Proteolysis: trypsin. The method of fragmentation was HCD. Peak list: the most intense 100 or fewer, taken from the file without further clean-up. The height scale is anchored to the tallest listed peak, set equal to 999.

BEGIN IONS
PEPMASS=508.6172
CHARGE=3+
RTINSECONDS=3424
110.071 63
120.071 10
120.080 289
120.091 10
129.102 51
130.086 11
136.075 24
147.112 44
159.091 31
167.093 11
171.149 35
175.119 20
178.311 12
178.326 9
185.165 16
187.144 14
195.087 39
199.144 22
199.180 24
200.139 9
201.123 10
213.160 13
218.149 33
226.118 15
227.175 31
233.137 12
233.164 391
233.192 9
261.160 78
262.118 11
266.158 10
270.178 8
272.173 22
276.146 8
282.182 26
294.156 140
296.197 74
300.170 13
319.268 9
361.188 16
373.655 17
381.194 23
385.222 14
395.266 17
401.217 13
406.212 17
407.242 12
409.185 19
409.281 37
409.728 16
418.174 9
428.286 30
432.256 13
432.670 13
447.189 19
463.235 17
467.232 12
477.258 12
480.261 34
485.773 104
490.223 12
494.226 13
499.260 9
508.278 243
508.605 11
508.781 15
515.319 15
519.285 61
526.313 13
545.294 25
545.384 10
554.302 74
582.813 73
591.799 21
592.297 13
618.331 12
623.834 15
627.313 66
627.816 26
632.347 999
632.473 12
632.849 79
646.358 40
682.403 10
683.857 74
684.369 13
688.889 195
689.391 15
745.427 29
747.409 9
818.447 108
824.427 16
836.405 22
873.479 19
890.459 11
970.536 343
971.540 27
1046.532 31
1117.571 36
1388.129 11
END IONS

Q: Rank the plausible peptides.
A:
#1 FIVGHPQVMSPLAK 0.99

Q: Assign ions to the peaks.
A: 110.071 [imm(H)] | 120.080 [imm(F)] | 129.102 [y1-H2O] | 130.086 [y1-NH3] | 147.112 [y1] | 167.093 [internal GH-CO] | 185.165 [internal IV-CO] | 195.087 [internal GH] | 200.139 [y2-H2O] | 201.123 [y2-NH3] | 213.160 [internal IV] | 218.149 [y2] | 226.118 [internal PQ] | 233.164 [a2] | 261.160 [b2] | 282.182 [internal PLA] | 294.156 [internal VGH] | 407.242 [internal IVGH] | 428.286 [y4] | 477.258 [y9-NH3²⁺] | 485.773 [y9²⁺] | 515.319 [y5] | 526.313 [a5] | 545.294 [y10-H2O²⁺] | 554.302 [b5] | 582.813 [y11²⁺] | 623.834 [y12-NH3²⁺] | 632.347 [y12²⁺] | 632.849 [y12²⁺ iso1] | 646.358 [y6] | 688.889 [y13²⁺] | 689.391 [y13²⁺ iso1] | 745.427 [y7] | 873.479 [y8] | 970.536 [y9] | 971.540 [y9 iso1]

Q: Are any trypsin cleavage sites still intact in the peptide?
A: No, none.

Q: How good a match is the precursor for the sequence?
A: The calculated m/z equals 508.6183; accordingly, the error equals -2.1 ppm.